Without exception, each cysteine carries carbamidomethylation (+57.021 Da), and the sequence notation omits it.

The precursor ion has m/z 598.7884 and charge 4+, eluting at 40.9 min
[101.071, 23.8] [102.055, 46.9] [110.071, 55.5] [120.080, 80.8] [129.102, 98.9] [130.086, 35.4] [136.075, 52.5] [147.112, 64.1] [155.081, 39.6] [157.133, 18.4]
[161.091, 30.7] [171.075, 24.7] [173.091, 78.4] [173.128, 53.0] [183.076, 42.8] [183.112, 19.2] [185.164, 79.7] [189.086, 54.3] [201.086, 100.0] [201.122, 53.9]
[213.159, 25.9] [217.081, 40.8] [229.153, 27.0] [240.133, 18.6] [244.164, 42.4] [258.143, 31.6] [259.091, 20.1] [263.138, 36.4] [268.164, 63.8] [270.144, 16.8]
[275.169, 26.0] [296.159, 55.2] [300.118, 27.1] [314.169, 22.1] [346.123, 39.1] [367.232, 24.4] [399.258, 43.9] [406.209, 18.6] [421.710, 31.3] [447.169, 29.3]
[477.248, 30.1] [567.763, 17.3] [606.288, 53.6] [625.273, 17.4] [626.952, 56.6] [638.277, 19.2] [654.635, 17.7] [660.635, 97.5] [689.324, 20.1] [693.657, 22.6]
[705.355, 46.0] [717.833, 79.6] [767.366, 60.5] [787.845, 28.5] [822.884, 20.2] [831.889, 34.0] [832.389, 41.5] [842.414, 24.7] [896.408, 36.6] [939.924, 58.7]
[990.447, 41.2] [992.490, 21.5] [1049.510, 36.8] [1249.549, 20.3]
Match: EAIVTSEEVGKDYEHVEAMQK, probability 99%
Modified residues: none | Chemical formula: C102H162N26O38S | Backbone bonds with an ion: 18 of 20 | Protein: Spectrin alpha chain, non-erythrocytic 1-like (LOC116308157, A0A6P8J9G7) | Precursor neutral mass: 2391.124 Da
Matched peaks:
m/z 101.071: Imm-Q
m/z 102.055: a1
m/z 110.071: Imm-H
m/z 129.102: y1-H2O
m/z 130.086: y1-NH3
m/z 136.075: Imm-Y
m/z 147.112: y1
m/z 161.091: int(TS-CO)
m/z 171.075: int(TS-H2O)
m/z 173.091: a2
m/z 173.128: int(VT-CO)
m/z 183.076: b2-H2O
m/z 183.112: int(VT-H2O)
m/z 185.164: int(IV-CO)
m/z 189.086: int(TS)
m/z 201.086: b2
m/z 201.122: int(VT)
m/z 213.159: int(IV)
m/z 217.081: int(SE)
m/z 258.143: y2-NH3
m/z 259.091: int(EE)
m/z 275.169: y2
m/z 296.159: b3-H2O
m/z 314.169: b3
m/z 346.123: int(SEE)
m/z 406.209: y3
m/z 421.710: y7^2
m/z 447.169: int(TSEE)
m/z 477.248: y4
m/z 567.763: y9^2
m/z 606.288: y5
m/z 625.273: y10^2
m/z 626.952: y16^3
m/z 660.635: y17^3
m/z 689.324: y11^2
m/z 693.657: y18^3
m/z 705.355: y6
m/z 717.833: y12^2
m/z 767.366: y13^2
m/z 822.884: y14-H2O^2
m/z 831.889: y14^2
m/z 832.389: y14^2 iso1
m/z 842.414: y7
m/z 896.408: y15^2
m/z 939.924: y16^2
m/z 990.447: y17^2
m/z 1249.549: y10

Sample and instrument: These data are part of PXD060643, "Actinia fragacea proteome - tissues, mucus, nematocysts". Material from Actinia fragacea was analysed. Sample details: extract: SDT buffer protein extract, trypsin digest. The enzyme used for digestion was trypsin. Mass spectrometer: Q Exactive HF. Fragmentation method: HCD.